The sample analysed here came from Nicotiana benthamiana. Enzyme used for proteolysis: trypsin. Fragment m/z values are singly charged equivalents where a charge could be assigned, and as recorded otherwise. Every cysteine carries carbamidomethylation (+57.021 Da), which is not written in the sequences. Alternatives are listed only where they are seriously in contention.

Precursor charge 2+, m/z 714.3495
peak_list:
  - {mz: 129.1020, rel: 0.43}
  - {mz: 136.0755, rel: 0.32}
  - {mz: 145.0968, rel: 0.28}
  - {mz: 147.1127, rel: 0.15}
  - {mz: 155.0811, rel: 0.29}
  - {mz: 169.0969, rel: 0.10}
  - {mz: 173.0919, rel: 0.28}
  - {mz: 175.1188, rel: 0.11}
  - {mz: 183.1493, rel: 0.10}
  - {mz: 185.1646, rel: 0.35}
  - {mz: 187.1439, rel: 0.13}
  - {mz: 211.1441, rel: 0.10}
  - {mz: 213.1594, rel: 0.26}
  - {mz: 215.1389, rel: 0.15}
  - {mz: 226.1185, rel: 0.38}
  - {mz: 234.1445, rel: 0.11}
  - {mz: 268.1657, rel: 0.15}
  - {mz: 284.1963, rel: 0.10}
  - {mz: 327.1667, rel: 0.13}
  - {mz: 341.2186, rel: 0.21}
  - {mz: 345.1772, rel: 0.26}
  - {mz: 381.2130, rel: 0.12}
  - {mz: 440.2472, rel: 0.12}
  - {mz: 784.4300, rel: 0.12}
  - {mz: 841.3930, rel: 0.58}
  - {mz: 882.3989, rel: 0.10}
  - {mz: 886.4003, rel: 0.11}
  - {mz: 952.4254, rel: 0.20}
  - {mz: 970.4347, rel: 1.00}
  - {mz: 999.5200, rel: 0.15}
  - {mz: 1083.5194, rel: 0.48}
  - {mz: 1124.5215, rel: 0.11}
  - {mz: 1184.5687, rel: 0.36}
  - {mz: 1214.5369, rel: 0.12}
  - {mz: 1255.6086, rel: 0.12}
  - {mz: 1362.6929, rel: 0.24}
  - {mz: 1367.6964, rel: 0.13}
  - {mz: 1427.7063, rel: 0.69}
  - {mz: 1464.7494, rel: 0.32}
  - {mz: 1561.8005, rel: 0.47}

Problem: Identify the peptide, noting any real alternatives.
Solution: ATATLETETEFSK
How sure: 99%

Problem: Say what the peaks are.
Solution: {"129.10": "y1-H2O+", "145.10": "a2+", "147.11": "y1+", "155.08": "b2-H2O+", "173.09": "b2+", "187.14": "internal-TL-CO", "215.14": "internal-TL", "226.12": "b3-H2O+", "234.14": "y2+", "327.17": "b4-H2O+", "345.18": "b4+", "381.21": "y3+", "440.25": "b5-H2O+", "841.39": "y7+", "952.43": "y8-H2O+", "970.43": "y8+", "1083.52": "y9+", "1184.57": "y10+", "1255.61": "y11+"}

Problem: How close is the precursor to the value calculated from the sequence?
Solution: The deviation from the calculated m/z of 714.3487 is +1.2 ppm.